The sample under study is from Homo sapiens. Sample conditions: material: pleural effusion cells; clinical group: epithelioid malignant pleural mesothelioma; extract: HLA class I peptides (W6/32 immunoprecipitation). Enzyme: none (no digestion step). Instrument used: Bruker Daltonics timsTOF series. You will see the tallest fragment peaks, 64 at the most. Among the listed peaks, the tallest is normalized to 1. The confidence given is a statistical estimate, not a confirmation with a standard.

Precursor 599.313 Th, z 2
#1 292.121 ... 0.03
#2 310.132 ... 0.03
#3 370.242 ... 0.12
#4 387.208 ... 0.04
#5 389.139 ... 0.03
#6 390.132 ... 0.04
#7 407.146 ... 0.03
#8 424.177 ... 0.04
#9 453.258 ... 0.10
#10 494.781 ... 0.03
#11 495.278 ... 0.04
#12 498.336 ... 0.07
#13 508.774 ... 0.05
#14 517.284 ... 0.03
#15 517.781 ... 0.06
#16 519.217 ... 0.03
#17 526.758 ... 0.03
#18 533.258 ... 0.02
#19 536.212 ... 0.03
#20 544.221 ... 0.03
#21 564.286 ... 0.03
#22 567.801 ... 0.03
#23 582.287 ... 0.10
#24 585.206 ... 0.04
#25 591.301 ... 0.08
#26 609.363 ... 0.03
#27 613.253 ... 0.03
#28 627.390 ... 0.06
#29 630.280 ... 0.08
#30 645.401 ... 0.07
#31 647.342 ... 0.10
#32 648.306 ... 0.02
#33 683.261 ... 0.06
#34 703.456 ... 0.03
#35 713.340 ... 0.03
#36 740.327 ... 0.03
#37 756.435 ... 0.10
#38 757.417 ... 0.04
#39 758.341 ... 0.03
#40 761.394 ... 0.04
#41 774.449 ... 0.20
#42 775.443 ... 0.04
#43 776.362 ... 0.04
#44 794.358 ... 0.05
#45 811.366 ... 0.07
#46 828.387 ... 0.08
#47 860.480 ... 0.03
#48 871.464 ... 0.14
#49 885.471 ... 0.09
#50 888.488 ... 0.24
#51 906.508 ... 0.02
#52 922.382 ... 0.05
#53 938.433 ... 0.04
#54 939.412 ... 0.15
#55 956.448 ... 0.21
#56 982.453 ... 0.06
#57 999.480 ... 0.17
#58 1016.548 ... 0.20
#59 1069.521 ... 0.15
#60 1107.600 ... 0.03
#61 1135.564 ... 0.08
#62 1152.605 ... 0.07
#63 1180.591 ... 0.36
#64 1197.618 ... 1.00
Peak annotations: 310.132 [y2] | 370.242 [b3] | 407.146 [y3-17] | 424.177 [y3] | 498.336 [b4] | 508.774 [b8^2] | 519.217 [FENQ internal] | 526.758 [y8-17^2] | 627.390 [b5-18] | 645.401 [b5] | 683.261 [y5-17] | 756.435 [b6-18] | 757.417 [b6-17] | 774.449 [b6] | 775.443 [b6 13C] | 811.366 [y6-17] | 828.387 [y6] | 860.480 [a7] | 871.464 [b7-17] | 888.488 [b7] | 938.433 [y7-18] | 939.412 [y7-17] | 956.448 [y7] | 1016.548 [b8] | 1069.521 [y8] | 1197.618 [prec]
Interpretation: KIQKFENQY (0.99)
Intensity explained: 60% | Cleavages seen: 8 of 8 | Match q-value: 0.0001 | Source protein: Interferon-induced GTP-binding protein Mx1 (MX1, P20591) | Protein positions: 432-440 | Species: Homo sapiens